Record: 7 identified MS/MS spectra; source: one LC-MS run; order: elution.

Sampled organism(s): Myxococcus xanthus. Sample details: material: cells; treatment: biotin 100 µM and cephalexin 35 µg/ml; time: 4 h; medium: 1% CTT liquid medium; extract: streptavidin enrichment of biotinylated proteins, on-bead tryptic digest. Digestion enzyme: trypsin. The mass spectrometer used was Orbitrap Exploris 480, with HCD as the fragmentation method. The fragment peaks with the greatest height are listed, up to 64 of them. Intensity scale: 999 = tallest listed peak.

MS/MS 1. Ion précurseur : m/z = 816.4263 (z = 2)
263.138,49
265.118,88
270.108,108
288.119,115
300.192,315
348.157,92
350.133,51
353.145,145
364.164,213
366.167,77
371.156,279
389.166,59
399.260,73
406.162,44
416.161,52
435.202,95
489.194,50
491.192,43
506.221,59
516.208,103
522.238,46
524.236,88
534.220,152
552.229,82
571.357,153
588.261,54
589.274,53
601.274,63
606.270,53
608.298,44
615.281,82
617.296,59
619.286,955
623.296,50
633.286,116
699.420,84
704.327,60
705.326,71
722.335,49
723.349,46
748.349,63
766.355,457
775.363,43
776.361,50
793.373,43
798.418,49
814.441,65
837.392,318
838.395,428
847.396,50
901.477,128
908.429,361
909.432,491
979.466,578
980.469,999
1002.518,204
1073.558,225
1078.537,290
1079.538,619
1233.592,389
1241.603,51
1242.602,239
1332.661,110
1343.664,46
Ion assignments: 300.192 -> b3, 399.260 -> b4, 571.357 -> y5, 608.298 -> y11-H2O++, 617.296 -> y11++, 699.420 -> y6, 814.441 -> y7, 901.477 -> y8, 1002.518 -> y9, 1073.558 -> y10, 1233.592 -> y11, 1332.661 -> y12
Peptide candidates:
  SVLVC[Carbamidomethyl]ATSDQPSLVR [high]
Molecular formula: C68H118N20O24S | Theoretical neutral mass: 1630.8349 Da | Precursor mass error: +2.0 ppm | Explained intensity: 17% | Bond coverage: 8 of 14 | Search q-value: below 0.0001 | Taxon: Myxococcus xanthus
Another precursor seems to contribute: GETTYVAAAFPSAC[Carbamidomethyl]GK (2+, m/z 815.38): 288.119 -> b3, 364.164 -> y3, 389.166 -> b4, 435.202 -> y4, 522.238 -> y5, 552.229 -> b5, 619.286 -> y6, 722.335 -> b7, 766.355 -> y7, 793.373 -> b8, 837.392 -> y8, 908.429 -> y9, 979.466 -> y10, 1078.537 -> y11, 1241.603 -> y12

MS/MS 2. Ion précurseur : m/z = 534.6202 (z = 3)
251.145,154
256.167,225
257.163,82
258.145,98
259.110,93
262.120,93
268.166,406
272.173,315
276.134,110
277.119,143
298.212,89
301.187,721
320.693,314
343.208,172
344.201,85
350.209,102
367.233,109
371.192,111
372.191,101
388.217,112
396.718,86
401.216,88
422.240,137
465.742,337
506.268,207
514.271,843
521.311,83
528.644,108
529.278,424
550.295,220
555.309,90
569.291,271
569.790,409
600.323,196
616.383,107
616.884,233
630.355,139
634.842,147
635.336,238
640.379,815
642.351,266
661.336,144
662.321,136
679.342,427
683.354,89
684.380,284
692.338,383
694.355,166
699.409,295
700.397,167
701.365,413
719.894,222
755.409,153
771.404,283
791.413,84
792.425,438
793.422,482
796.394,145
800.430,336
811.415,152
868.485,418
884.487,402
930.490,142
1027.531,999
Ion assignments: 465.742 -> y7++, 514.271 -> y8++, 569.291 -> y9-H2O++, 569.790 -> y9-NH3++, 600.323 -> b10++, 630.355 -> y5, 634.842 -> y10++, 684.380 -> y11++, 719.894 -> y12++, 791.413 -> b7-H2O, 793.422 -> y6, 930.490 -> y7, 1027.531 -> y8
Peptide candidates:
  YAVLQPHYNLVER [high]
Molecular formula: C74H112N20O20 | Theoretical neutral mass: 1600.8362 Da | Precursor mass error: +1.6 ppm | Explained intensity: 29% | Bond coverage: 8 of 12 | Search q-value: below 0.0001 | Taxon: Myxococcus xanthus

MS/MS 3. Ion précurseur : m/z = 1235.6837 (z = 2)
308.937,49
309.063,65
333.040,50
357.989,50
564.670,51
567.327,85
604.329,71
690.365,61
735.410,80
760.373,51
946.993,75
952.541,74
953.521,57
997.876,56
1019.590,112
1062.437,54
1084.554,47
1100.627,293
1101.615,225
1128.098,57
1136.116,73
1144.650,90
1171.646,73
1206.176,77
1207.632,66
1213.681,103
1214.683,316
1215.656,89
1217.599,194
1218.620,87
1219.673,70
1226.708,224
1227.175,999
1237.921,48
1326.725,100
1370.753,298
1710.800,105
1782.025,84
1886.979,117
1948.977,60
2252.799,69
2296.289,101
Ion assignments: 567.327 -> b6, 690.365 -> y6, 735.410 -> b8, 952.541 -> y18++, 1100.627 -> y10, 1136.116 -> y22++, 1144.650 -> b12, 1171.646 -> y23++, 1226.708 -> p-H2O++, 1227.175 -> p-NH3++, 1326.725 -> y12, 1370.753 -> b14, 1886.979 -> y18-NH3, 2296.289 -> b23
Peptide candidates:
  KAPAAQPAPGVRPEPTVLPLSSMR [fairly high]
Molecular formula: C109H184N32O31S | Theoretical neutral mass: 2469.3526 Da | Precursor mass error: +0.1 ppm | Explained intensity: 52% | Bond coverage: 8 of 23 | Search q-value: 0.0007 | Taxon: Myxococcus xanthus

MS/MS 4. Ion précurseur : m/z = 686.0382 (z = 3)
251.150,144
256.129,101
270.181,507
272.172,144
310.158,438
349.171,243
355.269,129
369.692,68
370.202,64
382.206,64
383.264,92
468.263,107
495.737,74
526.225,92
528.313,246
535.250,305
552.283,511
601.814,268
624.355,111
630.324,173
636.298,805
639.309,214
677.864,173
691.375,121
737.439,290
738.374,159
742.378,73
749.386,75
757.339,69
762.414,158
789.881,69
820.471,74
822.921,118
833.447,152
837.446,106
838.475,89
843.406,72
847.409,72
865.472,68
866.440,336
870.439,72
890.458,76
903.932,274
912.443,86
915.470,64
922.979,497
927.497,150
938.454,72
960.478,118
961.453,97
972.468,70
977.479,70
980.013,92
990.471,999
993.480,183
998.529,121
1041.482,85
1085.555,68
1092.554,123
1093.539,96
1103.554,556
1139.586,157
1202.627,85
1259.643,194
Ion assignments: 528.313 -> y5, 691.375 -> y6, 762.414 -> y7, 833.447 -> y8, 865.472 -> b8, 915.470 -> y17++, 993.480 -> y9, 1092.554 -> y10
Peptide candidates:
  LIPQDGQLVVC[Carbamidomethyl]AAYPNAVK [fairly high]
Molecular formula: C92H150N24O27S | Theoretical neutral mass: 2055.0823 Da | Precursor mass error: +5.1 ppm | Explained intensity: 10% | Bond coverage: 8 of 18 | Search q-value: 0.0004

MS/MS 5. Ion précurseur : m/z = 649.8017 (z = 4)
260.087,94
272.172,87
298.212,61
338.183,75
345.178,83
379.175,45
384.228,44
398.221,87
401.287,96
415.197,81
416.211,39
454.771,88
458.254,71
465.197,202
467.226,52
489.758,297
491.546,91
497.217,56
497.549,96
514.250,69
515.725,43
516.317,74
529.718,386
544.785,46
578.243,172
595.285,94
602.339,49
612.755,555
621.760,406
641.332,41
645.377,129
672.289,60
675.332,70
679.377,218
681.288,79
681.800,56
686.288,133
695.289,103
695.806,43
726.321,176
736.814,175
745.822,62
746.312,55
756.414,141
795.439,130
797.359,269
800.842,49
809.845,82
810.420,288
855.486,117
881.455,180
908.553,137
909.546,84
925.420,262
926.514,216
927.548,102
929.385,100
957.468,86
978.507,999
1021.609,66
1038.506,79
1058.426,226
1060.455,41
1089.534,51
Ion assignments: 379.175 -> b6++, 401.287 -> y3, 465.197 -> b8++, 489.758 -> y8++, 497.549 -> b13+++, 514.250 -> b4, 516.317 -> y4, 529.718 -> b9++, 544.785 -> y9-H2O++, 578.243 -> b10++, 612.755 -> b11-H2O++, 621.760 -> b11++, 679.377 -> y5, 686.288 -> b12-H2O++, 695.289 -> b12++, 736.814 -> b13-H2O++, 745.822 -> b13++, 800.842 -> b14-H2O++, 809.845 -> b14++, 810.420 -> y6, 881.455 -> y7, 929.385 -> b8, 978.507 -> y8, 1058.426 -> b9, 1089.534 -> y9-NH3
Peptide candidates:
  RYGHNEGDEPSFTQPAMYDIIR [high]
Molecular formula: C113H166N32O37S | Theoretical neutral mass: 2595.1812 Da | Precursor mass error: -1.4 ppm | Explained intensity: 58% | Bond coverage: 14 of 21 | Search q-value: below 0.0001
Another precursor seems to contribute: TPPKTQAALLQAMQEYR (3+, m/z 649.35): 338.183 -> y2, 467.226 -> y3, 595.285 -> y4, 726.321 -> y5, 795.439 -> b8, 797.359 -> y6, 925.420 -> y7, 1021.609 -> b10, 1038.506 -> y8

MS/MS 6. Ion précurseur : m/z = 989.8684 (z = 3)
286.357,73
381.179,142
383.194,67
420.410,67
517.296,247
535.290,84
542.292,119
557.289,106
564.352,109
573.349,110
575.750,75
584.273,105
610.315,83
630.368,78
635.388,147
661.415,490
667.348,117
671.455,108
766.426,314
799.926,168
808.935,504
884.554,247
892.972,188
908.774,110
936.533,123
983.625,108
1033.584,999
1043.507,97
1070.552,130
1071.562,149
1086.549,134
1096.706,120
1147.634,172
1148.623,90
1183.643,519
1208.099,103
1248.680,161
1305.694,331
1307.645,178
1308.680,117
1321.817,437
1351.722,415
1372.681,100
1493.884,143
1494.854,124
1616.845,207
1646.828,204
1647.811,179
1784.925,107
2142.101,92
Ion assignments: 381.179 -> internal-PAPD, 383.194 -> internal-IGPD, 517.296 -> y9++, 564.352 -> y4, 573.349 -> b5, 630.368 -> b6, 635.388 -> y5, 766.426 -> y6, 799.926 -> y15-H2O++, 808.935 -> y15++, 892.972 -> y17++, 936.533 -> y8, 1033.584 -> y9, 1070.552 -> b10, 1071.562 -> b10 isotope, 1147.634 -> y10, 1183.643 -> b11, 1248.680 -> y11, 1305.694 -> y12, 1351.722 -> b13, 1616.845 -> y15, 1784.925 -> y17
Peptide candidates:
  LKSMIGPDIDIPAPDVGTNPGIMALLYR [fairly high]
Molecular formula: C133H219N33O39S2 | Theoretical neutral mass: 2966.5609 Da | Precursor mass error: +7.6 ppm | Explained intensity: 57% | Bond coverage: 13 of 27 | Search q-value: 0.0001

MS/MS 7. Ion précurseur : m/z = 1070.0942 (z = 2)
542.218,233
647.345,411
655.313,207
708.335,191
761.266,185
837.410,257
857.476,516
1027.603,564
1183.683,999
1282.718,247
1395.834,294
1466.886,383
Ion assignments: 542.218 -> b5-H2O, 647.345 -> y5, 655.313 -> b6-H2O, 857.476 -> y7, 1027.603 -> y9, 1183.683 -> y11, 1282.718 -> b13, 1395.834 -> y13, 1466.886 -> y14
Peptide candidates:
  NEQSTIALVGVGLPLPLFDR [fairly high]
Molecular formula: C97H159N25O29 | Theoretical neutral mass: 2138.1736 Da | Precursor mass error: +0.1 ppm | Explained intensity: 86% | Bond coverage: 6 of 19 | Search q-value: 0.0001 | Taxon: Myxococcus xanthus